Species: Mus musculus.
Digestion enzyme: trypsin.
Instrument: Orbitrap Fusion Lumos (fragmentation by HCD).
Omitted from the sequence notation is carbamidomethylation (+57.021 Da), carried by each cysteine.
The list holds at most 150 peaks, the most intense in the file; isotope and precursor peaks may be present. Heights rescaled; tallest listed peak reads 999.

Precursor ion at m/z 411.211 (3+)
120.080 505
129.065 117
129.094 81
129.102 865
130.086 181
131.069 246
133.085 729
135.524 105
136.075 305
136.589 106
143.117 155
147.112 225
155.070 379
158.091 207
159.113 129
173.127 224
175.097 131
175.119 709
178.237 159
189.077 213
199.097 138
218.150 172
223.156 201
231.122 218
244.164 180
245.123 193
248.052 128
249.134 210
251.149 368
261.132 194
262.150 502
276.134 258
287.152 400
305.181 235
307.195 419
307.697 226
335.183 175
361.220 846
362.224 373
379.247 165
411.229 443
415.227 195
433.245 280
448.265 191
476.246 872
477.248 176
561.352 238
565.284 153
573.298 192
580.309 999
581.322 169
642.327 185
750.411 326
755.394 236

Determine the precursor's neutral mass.
1230.611 Da, where the mass equals 3 times (m/z − 1.00728).

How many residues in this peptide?
Number of residues: 10.

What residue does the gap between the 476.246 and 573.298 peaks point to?
With a residue mass of 97.053, proline (P) matches the gap of 97.052.

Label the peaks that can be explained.
175.119: y1 +R | 262.150: y2 +S | 361.220: y3 +V | 476.246: y4 +D | 573.298: y5 +P | 287.152: y5++ | 379.247: b3 +KHL | 158.091: y1-NH3 | 245.123: y2-NH3 | 642.327: y6-H3PO4 | 755.394: y7-H3PO4 | 249.134: b2-NH3 | 561.352: b5-H3PO4 | 362.224: y3 13C | 477.248: y4 13C

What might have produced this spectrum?
KHLLS[Phospho]PDVSR (confidence 99%)

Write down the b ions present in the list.
b3.

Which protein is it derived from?
Voltage-dependent R-type calcium channel subunit alpha-1E (Cacna1e, Q61290), residues 2050 to 2059.

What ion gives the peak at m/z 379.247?
mz=379.247; ion=b3; description=the first 3 residues (KHL), charge 1+

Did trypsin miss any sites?
The count is 1, after K1.